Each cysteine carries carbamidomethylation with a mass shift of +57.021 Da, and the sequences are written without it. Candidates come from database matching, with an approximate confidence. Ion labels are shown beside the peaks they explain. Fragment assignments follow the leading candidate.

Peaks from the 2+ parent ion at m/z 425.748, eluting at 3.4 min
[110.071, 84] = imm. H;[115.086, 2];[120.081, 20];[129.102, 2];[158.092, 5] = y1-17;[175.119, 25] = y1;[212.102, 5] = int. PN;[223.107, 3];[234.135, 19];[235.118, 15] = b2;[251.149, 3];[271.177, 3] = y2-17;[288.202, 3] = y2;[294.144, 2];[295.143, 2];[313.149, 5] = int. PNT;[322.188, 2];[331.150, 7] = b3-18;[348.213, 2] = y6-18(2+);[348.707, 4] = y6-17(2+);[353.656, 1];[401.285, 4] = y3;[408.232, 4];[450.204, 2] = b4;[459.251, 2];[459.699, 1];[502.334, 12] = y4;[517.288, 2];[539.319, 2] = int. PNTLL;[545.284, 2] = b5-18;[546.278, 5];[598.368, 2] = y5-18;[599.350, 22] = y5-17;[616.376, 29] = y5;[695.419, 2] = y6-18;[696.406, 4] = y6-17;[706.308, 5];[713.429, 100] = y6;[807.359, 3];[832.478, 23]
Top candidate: HPNTLLR
How sure: almost certain
Modifications: none
Chemical formula: C37H63N13O10
Backbone bonds with an ion: 6 of 6

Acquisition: Sample details: material: cells. Protein digestion was performed with trypsin. Measurements were performed with Orbitrap Fusion Lumos as the instrument.